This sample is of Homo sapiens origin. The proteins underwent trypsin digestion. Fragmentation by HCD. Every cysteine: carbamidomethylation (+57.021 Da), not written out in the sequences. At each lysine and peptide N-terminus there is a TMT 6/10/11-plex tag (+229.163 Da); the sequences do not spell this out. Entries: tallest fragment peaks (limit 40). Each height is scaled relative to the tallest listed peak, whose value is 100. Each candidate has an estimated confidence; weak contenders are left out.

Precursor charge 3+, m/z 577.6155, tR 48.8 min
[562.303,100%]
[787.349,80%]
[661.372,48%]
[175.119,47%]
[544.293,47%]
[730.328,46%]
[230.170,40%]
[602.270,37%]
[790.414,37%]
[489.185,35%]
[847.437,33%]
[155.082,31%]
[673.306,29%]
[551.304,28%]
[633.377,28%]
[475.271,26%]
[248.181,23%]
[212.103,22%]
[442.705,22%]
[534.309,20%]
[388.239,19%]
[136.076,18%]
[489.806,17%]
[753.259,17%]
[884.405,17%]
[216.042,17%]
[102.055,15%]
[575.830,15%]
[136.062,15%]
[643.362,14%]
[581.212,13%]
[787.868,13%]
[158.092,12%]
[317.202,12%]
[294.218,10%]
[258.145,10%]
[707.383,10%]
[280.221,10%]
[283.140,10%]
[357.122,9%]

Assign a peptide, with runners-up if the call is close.
SASSVEGPGGALY[Phospho]AR
Conf.: firm, 99%

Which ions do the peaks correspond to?
102.055: imm(E), 136.076: imm(Y), 155.082: internal GP, 158.092: y1-NH3+, 175.119: y1+, 212.103: internal GPG, 216.042: imm(Y(ph)), 230.170: intact tag, 283.140: internal PGGA, 317.202: b1+, 357.122: internal LY[Phospho], 388.239: b2+, 442.705: y8++, 475.271: b3+, 489.185: y3+, 534.309: a4+, 544.293: b4-H2O+, 562.303: b4+, 602.270: y4+, 633.377: a5+, 643.362: b5-H2O+, 661.372: b5+, 673.306: y5+, 730.328: y6+, 787.349: y7+, 790.414: b6+, 847.437: b7+, 884.405: y8+

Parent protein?
Scavenger receptor class F member 2 (SCARF2, Q96GP6), residues 616 to 630.